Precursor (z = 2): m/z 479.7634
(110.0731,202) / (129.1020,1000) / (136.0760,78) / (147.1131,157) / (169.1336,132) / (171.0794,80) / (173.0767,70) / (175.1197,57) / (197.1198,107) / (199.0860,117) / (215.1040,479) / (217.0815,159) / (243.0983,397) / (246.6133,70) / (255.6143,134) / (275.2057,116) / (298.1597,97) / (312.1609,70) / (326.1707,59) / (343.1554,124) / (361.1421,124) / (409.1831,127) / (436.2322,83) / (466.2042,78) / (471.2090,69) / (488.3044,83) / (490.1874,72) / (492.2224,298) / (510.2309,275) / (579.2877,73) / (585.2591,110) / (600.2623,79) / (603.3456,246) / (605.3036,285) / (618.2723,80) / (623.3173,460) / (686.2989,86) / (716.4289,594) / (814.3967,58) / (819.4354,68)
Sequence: [+26.0157]-SEIDNVKK
Certainty: 0.75
Alternatives: anything else - 0.25
Annotated peaks: 129.1020: y1-H2O, 147.1131: y1, 215.1040: a2, 243.0983: b2, 275.2057: y2, 471.2090: b4, 585.2591: b5, 603.3456: y5, 716.4289: y6

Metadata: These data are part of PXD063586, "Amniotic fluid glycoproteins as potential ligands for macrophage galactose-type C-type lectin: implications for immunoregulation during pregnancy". The sample material stems from Homo sapiens. Conditions of this sample: material: amniotic fluid. The digesting enzyme was trypsin. Data acquired on Orbitrap Exploris 480.